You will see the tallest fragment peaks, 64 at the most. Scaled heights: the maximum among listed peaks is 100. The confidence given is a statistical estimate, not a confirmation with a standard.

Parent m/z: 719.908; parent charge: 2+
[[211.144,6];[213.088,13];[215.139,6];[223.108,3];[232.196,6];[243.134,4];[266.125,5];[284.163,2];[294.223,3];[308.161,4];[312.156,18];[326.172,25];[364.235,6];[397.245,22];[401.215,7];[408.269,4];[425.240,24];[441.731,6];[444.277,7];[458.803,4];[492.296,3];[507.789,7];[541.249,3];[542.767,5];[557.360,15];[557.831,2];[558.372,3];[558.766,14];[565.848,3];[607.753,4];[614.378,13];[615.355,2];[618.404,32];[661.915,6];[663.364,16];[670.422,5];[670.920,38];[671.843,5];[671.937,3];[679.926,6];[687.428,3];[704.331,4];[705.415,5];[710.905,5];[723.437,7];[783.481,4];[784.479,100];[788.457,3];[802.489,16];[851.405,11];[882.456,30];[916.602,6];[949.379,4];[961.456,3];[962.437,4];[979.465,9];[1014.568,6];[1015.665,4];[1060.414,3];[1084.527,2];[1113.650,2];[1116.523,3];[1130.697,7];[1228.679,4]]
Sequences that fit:
#1 LPDVK[Label:2H(4)]PS[Phospho]PINLR[Label:13C(6)] [0.99]
Formula: C55[13C]6H102[2H]4N17O20P
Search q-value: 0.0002
Protein: BCLAF1 and THRAP3 family member 3 (BCLAF3, A2AJT9)
Protein positions: 396-407
Neutral mass: 1437.801 Da
Peak annotations: 211.144 -> b2, 213.088 -> int PD, 232.196 -> int VK[Label:2H(4)], 294.223 -> y2, 308.161 -> b3-H2O, 312.156 -> int PDV, 326.172 -> b3, 397.245 -> a4, 408.269 -> y3, 425.240 -> b4, 441.731 -> y7^2, 444.277 -> int PDVK[Label:2H(4)], 458.803 -> y8-H3PO4^2, 507.789 -> y8^2, 557.360 -> b5, 565.848 -> y10-H3PO4^2, 614.378 -> y11-H3PO4^2, 618.404 -> y5, 663.364 -> y11^2, 670.920 -> precursor-H3PO4^2, 687.428 -> y6-H3PO4, 710.905 -> precursor-H2O^2, 723.437 -> b7-H3PO4, 784.479 -> y7-H3PO4, 882.456 -> y7, 916.602 -> y8-H3PO4, 1014.568 -> y8, 1015.665 -> y9-H3PO4, 1113.650 -> y9, 1130.697 -> y10-H3PO4, 1228.679 -> y10

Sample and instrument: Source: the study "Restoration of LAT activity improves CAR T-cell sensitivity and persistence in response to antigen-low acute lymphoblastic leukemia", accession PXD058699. The sample derives from Homo sapiens. The sample: strain: Jurkat (CD22BBz CAR clone) co-incubated with NALM6; material: cells; time: 15 min co-incubation; extract: phosphopeptides (TiO2 and Fe-NTA enrichment); fraction: high pH fraction 11. The protease here was trypsin. The mass spectrometer used was Q Exactive HF-X, with HCD as the fragmentation method.